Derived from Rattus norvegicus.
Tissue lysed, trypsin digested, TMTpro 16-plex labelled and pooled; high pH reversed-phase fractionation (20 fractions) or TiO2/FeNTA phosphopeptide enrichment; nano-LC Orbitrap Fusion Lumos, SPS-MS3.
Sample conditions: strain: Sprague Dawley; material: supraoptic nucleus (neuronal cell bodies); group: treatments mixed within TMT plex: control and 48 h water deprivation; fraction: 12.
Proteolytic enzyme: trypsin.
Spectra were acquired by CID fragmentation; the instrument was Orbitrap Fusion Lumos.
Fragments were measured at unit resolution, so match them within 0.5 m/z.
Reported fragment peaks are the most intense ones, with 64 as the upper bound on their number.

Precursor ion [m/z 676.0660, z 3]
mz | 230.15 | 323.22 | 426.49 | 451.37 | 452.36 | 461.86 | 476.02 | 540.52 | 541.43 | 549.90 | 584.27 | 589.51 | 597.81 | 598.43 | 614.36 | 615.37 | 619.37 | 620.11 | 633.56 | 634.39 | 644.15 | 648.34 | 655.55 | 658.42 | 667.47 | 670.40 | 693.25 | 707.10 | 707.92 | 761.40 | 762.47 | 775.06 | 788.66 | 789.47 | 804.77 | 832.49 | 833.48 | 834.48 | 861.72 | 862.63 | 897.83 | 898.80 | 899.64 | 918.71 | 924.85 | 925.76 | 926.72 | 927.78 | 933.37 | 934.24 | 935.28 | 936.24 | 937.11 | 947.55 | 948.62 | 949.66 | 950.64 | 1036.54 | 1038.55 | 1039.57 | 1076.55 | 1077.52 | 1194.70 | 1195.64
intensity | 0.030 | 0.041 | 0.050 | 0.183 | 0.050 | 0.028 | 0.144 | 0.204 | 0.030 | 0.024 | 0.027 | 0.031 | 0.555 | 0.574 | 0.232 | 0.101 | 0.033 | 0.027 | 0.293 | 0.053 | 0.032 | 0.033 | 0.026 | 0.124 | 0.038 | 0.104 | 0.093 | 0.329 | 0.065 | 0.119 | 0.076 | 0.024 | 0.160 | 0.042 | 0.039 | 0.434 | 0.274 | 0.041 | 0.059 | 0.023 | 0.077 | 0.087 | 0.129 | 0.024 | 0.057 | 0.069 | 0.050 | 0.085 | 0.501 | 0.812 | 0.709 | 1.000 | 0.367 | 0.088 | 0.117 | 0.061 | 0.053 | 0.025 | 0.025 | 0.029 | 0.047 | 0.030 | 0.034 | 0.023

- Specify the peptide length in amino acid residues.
  A total of 9 residues.

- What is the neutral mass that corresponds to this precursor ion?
  In daltons, 2025.176, from (m/z − 1.00728) × 3.

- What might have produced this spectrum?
  [TMTpro]-NK[TMTpro]VEDAFYK[TMTpro] (almost certain, 99%)

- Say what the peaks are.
  b5 2+ at 597.81, y4 at 832.49, b7 2+ at 707.10, b6 2+ at 633.56, y4 13C at 833.48, y2 at 614.36, b4 2+ at 540.52, y1 at 451.37, b8 2+ at 788.66, b3 2+ at 476.02, y3 at 761.40, parent-H2O 3+ at 670.40, y2 13C at 615.37, y5 at 947.55, y3 13C at 762.47, y1 13C at 452.36, y6 at 1076.55, b5 at 1194.70, y6 13C at 1077.52, b5 13C at 1195.64

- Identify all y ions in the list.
  y1, y2, y3, y4, y5 and y6.

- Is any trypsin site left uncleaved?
  It contains 1, located after K2.

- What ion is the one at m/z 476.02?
  Ion: b3 2+. m/z: 476.02. Corresponds to the first 3 residues (NKV), charge 2+.